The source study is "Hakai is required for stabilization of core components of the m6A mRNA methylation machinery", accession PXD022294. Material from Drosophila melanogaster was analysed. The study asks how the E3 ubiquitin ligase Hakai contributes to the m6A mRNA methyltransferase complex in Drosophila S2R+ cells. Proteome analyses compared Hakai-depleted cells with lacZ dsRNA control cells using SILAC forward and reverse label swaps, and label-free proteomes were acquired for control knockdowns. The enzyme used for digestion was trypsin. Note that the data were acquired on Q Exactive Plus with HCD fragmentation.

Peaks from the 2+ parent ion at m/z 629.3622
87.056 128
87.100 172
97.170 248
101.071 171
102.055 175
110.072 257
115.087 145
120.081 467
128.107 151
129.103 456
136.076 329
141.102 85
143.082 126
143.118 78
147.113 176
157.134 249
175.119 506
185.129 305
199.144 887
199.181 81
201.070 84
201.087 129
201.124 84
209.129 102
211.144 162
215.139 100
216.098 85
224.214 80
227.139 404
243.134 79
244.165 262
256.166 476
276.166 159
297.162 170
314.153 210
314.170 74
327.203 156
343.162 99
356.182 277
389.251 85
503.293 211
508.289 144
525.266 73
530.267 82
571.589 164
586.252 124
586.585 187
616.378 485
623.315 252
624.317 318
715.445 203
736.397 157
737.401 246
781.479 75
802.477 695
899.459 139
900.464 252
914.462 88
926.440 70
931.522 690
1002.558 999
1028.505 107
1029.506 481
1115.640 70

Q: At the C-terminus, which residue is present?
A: That is arginine (R).

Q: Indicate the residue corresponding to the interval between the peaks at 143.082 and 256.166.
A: A residue mass of 113.084, that of leucine or isoleucine (L/I), matches the observed gap of 113.084.

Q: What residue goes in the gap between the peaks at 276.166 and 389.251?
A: Gap of 113.085 observed, consistent with residue mass 113.084 for leucine or isoleucine (L/I).

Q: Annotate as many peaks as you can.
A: 1002.558 y9, 802.477 y7, 931.522 y8, 175.119 y1, 616.378 y5, 256.166 b3, 503.293 y4, 715.445 y6, 102.055 imm. E, 276.166 y2, 327.203 b4, 115.087 a2, 87.056 imm. N, 143.082 b2, 389.251 y3, 314.170 internal-IAE, 525.266 b6-18, 1115.640 y10

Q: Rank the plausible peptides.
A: AAIAESVLNLTR 99%

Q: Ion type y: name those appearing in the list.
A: y1, y2, y3, y4, y5, y6, y7, y8, y9 and y10.

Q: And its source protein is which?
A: E3 ubiquitin-protein ligase highwire (hiw, Q9NB71), residues 4750 to 4761.